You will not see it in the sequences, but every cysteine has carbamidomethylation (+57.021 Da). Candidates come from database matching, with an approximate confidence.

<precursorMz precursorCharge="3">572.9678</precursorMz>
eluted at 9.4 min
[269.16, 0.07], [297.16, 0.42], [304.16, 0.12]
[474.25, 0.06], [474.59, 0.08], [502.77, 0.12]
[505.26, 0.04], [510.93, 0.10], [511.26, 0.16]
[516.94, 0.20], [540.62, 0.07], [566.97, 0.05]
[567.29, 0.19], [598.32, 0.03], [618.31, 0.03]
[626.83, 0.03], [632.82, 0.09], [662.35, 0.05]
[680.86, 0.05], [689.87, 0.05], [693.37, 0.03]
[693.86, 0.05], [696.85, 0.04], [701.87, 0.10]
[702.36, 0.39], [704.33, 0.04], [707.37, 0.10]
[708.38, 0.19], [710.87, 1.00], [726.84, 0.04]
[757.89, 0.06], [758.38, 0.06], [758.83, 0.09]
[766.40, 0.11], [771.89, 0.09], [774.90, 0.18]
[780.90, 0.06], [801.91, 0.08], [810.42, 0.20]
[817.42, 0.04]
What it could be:
1. PAQPAGPRPNAAREER - 99%
Chemical formula: C71H117N27O23
Theoretical neutral mass: 1715.8816 Da
Matched intensity: 74%
Cleavages seen: 8 of 15
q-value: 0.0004
Neutral mass: 1715.882 Da
Order not fixed by the main ion series: P7-E14
Peak labels:
304.16	y_2
598.32	y_10^2
626.83	y_11^2
662.35	y_12^2
710.87	y_13^2
474.25	y_13^3
774.90	y_14^2
516.94	y_14^3
810.42	y_15^2
540.62	y_15^3
297.16	b_3
707.37	b_14^2
771.89	b_15^2
618.31	y_11-NH3^2
701.87	y_13-H2O^2
702.36	y_13-NH3^2
766.40	y_14-NH3^2
801.91	y_15-NH3^2
269.16	a_3
566.97	p-H2O^3
567.29	p-NH3^3
474.59	y_13^3+i

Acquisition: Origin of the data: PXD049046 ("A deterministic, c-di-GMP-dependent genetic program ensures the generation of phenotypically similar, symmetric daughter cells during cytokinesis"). Source organism: Myxococcus xanthus. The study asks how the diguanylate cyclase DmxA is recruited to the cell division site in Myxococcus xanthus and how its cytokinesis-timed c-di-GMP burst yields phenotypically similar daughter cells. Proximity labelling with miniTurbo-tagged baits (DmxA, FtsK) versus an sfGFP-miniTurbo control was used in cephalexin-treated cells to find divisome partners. Conditions of this sample: material: cells; treatment: biotin 100 µM and cephalexin 35 µg/ml; time: 4 h; medium: 1% CTT liquid medium; extract: streptavidin enrichment of biotinylated proteins, on-bead tryptic digest. The sample was digested using trypsin. Tandem mass spectra were obtained on Orbitrap Exploris 480 by means of HCD fragmentation.